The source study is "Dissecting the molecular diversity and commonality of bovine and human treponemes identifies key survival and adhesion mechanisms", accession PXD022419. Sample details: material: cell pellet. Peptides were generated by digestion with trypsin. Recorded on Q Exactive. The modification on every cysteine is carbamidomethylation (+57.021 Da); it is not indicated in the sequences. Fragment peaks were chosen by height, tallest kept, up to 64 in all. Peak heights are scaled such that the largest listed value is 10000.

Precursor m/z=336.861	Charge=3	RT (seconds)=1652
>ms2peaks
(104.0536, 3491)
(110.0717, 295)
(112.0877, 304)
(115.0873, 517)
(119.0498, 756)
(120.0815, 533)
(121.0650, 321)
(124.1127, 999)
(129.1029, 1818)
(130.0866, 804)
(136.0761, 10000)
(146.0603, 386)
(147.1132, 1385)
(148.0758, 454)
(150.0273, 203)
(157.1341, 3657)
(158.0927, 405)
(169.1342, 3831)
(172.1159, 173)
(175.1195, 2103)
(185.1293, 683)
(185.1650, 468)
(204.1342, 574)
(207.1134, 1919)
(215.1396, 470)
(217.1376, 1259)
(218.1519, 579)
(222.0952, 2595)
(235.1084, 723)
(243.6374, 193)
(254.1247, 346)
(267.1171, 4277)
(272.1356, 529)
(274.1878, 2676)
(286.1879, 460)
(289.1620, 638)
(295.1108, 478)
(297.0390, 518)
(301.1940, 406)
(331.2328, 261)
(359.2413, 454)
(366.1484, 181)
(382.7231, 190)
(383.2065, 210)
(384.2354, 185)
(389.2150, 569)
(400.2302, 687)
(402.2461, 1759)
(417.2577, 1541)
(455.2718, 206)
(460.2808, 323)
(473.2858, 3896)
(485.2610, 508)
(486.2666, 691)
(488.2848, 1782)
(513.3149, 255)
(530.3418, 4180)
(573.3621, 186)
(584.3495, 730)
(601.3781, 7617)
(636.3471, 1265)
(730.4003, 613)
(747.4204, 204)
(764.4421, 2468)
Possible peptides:
- IMYALNRK [99%]
Modified residues: none
Molecular formula: C45H77N13O11S
Matched intensity: 60%
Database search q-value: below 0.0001
Neutral mass: 1007.561 Da
Stretches of unproven order: I1-M2, N6-R7
Ion assignments:
147.1132  y1
417.2577  y3
530.3418  y4
601.3781  y5
301.1940  y5^2
764.4421  y6
382.7231  y6^2
129.1029  y1-H2O
130.0866  y1-NH3
286.1879  y2-NH3
400.2302  y3-NH3
513.3149  y4-NH3
584.3495  y5-NH3
747.4204  y6-NH3
217.1376  a2
157.1341  internal-AL-CO
185.1293  internal-AL
207.1134  internal-YA-CO
235.1084  internal-YA
267.1171  internal-MY-CO
295.1108  internal-MY
366.1484  internal-MYA
384.2354  internal-LNR
455.2718  internal-ALNR
104.0536  imm(M)
112.0877  imm(R-NH3)
136.0761  imm(Y)